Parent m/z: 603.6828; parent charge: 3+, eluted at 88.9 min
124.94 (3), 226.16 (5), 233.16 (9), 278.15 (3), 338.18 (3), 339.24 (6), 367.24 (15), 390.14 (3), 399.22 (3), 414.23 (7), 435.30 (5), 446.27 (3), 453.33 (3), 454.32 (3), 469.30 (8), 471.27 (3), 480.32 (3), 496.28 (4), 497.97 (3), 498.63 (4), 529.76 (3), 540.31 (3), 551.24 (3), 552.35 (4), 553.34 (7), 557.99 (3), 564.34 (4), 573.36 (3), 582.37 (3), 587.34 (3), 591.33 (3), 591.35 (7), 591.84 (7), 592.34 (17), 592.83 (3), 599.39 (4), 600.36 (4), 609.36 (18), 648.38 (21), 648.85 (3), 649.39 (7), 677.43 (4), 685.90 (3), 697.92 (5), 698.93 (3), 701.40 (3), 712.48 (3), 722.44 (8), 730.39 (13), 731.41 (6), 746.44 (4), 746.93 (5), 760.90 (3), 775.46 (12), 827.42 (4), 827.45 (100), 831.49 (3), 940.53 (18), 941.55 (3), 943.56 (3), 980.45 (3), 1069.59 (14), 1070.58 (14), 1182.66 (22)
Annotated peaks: 446.27 -> y4, 730.39 -> y6, 827.45 -> y7, 414.23 -> y7^2+, 940.53 -> y8, 1069.59 -> y9, 1182.66 -> y10, 591.84 -> y10^2+, 648.38 -> y11^2+, 697.92 -> y12^2+, 746.44 -> y13^2+, 831.49 -> y15^2+, 233.16 -> a2, 367.24 -> int LGPV, 469.30 -> int ILEI, 1070.58 -> y9 isotope
Top hit: FLGPVILEIPHFASLR [high]
Modifications: none
Chemical formula: C88H137N21O20
Monoisotopic mass: 1808.0349 Da
Mass error: -4.6 ppm
Backbone bonds with an ion: 10 of 15
Observed mass: 1808.027 Da

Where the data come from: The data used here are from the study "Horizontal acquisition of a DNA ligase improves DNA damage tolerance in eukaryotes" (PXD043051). Derived from Adineta vaga. Sample details: material: whole animal soluble protein extract. Proteins were cut into peptides with trypsin. Instrument | timsTOF Pro.